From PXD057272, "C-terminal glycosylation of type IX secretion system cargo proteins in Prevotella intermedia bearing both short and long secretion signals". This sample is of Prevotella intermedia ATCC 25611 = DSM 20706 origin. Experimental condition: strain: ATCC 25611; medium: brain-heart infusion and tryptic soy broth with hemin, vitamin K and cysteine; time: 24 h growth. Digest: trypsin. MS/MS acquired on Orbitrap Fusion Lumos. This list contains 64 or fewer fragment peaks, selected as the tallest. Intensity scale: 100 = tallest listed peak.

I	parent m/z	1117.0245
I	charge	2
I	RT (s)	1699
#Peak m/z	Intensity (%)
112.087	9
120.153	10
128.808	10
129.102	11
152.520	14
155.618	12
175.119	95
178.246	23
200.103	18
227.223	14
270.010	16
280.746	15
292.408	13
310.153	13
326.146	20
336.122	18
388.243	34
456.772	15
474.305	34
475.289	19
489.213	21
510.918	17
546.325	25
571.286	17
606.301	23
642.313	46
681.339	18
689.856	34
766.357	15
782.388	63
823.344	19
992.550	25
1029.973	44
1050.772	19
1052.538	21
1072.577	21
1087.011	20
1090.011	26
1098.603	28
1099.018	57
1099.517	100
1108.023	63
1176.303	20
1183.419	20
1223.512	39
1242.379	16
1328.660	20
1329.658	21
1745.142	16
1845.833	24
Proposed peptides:
1) GDYIIC(cam)DDRDHASIVDGRR	0.60
Neutral mass: 2232.034 Da
Peaks accounted for:
112.087 immonium R-17
175.119 y1
336.122 b3
388.243 y3
689.856 y12-18(2+)
992.550 y9-18
1029.973 b18(2+)
1108.023 parent-18(2+)
1223.512 b10
1845.833 b16